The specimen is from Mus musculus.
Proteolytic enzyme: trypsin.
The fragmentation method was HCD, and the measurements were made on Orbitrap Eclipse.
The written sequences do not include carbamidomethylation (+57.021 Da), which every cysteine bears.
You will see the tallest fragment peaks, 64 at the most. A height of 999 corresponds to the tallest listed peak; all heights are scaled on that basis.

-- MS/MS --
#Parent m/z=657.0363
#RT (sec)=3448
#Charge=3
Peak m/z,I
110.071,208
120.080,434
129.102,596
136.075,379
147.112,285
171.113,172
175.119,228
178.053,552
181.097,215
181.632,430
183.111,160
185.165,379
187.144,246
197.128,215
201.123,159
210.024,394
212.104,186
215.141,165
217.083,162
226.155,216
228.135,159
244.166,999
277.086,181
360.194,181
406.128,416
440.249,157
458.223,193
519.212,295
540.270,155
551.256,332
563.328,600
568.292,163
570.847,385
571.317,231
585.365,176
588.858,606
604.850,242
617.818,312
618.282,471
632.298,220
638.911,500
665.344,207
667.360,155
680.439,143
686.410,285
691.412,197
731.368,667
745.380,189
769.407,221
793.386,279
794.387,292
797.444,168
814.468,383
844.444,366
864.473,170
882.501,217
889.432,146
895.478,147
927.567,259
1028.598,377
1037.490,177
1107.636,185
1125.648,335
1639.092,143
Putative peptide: LVM(ox)EELLPTLQTDLLPK
ID confidence: 99%
Competing matches: none close
Formula: C89H153N19O28S; Theoretical neutral mass: 1968.0853 Da; Intensity explained: 43%; Cleavages seen: 11 of 16; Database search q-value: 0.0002; Species: Mus musculus; Neutral mass: 1968.087 Da
Fragment ions:
ion	m/z
y1-H2O	129.102
y1	147.112
a2	185.165
y2-H2O	226.155
y2	244.166
b3	360.194
int. M(ox)EE	406.128
int. PTLQ	440.249
int. LQTD	458.223
int. M(ox)EEL	519.212
y10²⁺	563.328
y5	585.365
b5	618.282
y6	686.410
b6	731.368
y7-NH3	797.444
y7	814.468
b7	844.444
y8	927.567
y9	1028.598
y10-H2O	1107.636
y10	1125.648